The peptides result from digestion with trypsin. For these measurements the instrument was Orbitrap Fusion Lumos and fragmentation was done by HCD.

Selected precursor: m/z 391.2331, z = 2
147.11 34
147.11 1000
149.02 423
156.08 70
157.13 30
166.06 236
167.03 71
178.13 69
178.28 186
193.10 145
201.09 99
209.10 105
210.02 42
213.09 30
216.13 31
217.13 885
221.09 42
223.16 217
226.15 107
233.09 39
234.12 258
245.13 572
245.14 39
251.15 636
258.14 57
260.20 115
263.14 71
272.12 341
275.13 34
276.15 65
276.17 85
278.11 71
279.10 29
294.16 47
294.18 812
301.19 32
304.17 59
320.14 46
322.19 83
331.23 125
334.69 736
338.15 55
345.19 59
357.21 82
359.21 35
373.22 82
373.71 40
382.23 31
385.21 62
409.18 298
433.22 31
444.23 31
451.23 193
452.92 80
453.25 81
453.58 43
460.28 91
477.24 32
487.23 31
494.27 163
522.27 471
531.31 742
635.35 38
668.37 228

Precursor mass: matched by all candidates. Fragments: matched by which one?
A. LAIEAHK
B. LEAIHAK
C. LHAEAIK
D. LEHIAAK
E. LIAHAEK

C
Ion matches (b and y): 4 for A, 4 for B, 12 for C, 4 for D and 5 for E.

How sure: confident
Peak annotations: 147.11 (y1) | 260.20 (y2) | 331.23 (y3) | 460.28 (y4) | 531.31 (y5) | 668.37 (y6) | 334.69 (y6²⁺) | 251.15 (b2) | 322.19 (b3) | 451.23 (b4) | 522.27 (b5) | 635.35 (b6) | 433.22 (b4-H2O) | 223.16 (a2) | 494.27 (a5) | 382.23 (precursor-H2O²⁺) | 201.09 (int AE) | 209.10 (int HA) | 272.12 (int AEA) | 320.14 (int HAE-H2O) | 338.15 (int HAE) | 385.21 (int AEAI) | 409.18 (int HAEA)